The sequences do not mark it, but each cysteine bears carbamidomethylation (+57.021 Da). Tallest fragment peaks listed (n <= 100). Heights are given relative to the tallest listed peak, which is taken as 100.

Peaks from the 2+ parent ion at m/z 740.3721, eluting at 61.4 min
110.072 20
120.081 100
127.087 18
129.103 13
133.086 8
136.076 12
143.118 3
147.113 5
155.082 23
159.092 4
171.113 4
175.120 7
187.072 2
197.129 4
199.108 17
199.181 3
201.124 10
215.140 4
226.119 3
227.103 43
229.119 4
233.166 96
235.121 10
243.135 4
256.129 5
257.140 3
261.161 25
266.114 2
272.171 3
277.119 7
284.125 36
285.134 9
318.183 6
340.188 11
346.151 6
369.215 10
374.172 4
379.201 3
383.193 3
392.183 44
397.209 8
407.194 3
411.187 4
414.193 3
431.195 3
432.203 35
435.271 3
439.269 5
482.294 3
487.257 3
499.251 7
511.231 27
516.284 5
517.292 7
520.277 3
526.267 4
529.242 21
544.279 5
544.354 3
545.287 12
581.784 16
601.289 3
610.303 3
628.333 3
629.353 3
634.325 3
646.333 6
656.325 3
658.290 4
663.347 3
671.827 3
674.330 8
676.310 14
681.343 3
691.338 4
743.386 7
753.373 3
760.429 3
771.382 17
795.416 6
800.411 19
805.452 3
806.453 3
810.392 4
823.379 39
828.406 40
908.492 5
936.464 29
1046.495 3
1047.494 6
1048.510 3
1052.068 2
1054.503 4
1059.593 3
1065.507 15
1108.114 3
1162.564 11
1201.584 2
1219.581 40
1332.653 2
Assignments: 392.183 y3 +PEF; 529.242 y4 +H; 676.310 y5 +F; 823.379 y6 +F; 936.464 y7 +I; 1065.507 y8 +E; 1162.564 y9 +P; 581.784 y9²⁺; 1219.581 y10 +G; 261.161 b2 +FL; 318.183 b3 +G; 544.279 b5 +PE; 277.119 y2-H2O; 374.172 y3-H2O; 511.231 y4-H2O; 1047.494 y8-H2O; 601.289 y10-H2O²⁺; 526.267 b5-H2O; 233.166 a2; 516.284 a5; 127.087 int GP-CO; 143.118 int LG-CO; 155.082 int GP; 171.113 int LG; 199.108 int PE-CO; 215.140 int EI-CO; 227.103 int PE; 235.121 int HP; 243.135 int EI; 257.140 int FH-CO; 266.114 int GPE-H2O; 284.125 int GPE; 285.134 int FH; 340.188 int PEI; 397.209 int LGPE; 432.203 int FFH; 487.257 int PEIF; 545.287 int IFFH; 634.325 int PEIFF; 771.382 int PEIFFH; 110.072 immonium H; 120.081 immonium F
Peptide matches: {"FLGPEIFFHPEF": "very strong"}
Monoisotopic mass: 1478.7234 Da

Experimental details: The biological source of the sample is Homo sapiens. Fragmentation by HCD.